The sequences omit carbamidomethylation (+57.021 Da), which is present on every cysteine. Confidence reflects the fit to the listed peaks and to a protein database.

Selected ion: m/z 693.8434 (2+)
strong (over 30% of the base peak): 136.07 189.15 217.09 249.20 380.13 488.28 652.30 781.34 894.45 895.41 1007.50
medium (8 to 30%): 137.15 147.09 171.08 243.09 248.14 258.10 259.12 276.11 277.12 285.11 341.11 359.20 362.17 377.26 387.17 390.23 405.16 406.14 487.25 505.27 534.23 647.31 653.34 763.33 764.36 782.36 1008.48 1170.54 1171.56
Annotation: y1 147.09 | y2 248.14 | y3 377.26 | y4 505.27 | y5 652.30 | y6 781.34 | y7 894.45 | y8 1007.50 | y9 1170.54 | b2 217.09 | b3 380.13 | y3-18 359.20 | y4-18 487.25 | y6-18 763.33 | b3-18 362.17 | a2 189.15 | imm Y 136.07 | y5+i 653.34 | y6+i 782.36 | y7+i 895.41 | y8+i 1008.48 | y9+i 1171.56
Leading candidate: SEYLLEFQETK
Chance of being right: 0.99
PTMs: none
Monoisotopic mass: 1385.6715 Da
Bonds covered: 9 of 10
Protein match: Uncharacterized protein (Tery_3548, Q10YP0)
Measured neutral mass: 1385.672 Da

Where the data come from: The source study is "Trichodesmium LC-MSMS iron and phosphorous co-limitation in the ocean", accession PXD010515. In terms of species, the sample is from Trichodesmium erythraeum IMS101. Proteins extracted, embedded in polyacrylamide tube gel, reduced, alkylated, trypsin digested, peptides extracted; label-free LC-MS/MS on Orbitrap Fusion. Experimental condition: strain: IMS101. Peptides were produced with trypsin as the protease. The experiment used Orbitrap Fusion as its mass spectrometer. Fragment masses are of low resolution, good to about 0.5 m/z.